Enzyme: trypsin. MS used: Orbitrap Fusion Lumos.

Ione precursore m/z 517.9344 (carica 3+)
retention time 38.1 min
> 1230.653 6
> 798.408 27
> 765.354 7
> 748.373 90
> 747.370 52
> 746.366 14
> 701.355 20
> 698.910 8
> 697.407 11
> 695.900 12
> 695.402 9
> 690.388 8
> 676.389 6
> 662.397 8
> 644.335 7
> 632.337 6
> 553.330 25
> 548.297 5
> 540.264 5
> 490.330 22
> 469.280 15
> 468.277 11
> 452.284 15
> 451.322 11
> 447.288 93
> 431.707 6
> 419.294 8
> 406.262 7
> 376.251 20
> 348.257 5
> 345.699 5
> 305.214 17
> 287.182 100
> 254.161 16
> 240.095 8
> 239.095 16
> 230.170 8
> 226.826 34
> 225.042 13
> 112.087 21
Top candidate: [TMTpro]-FTHPGTGEVM[Oxidation]R
Est. probability: 0.90
Could also be: none close
PTMs: a TMTpro tag on the N-terminus and oxidation on M10
Elemental formula: C61[13C]7H107N17[15N]2O20S
Matched intensity: 22%
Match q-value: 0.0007
Order not fixed by the main ion series: G5-V9, M10-R11
Fragment ions:
mz,ion
112.087,Imm-R-NH3
305.214,whole tag
345.699,b(3) 2+
431.707,y(8) 2+
452.284,b(1)
553.330,b(2)
644.335,y(6)-CH4SO
662.397,a(3)
690.388,b(3)
701.355,y(7)-CH4SO
765.354,y(7)
798.408,y(8)-CH4SO
1230.653,b(9)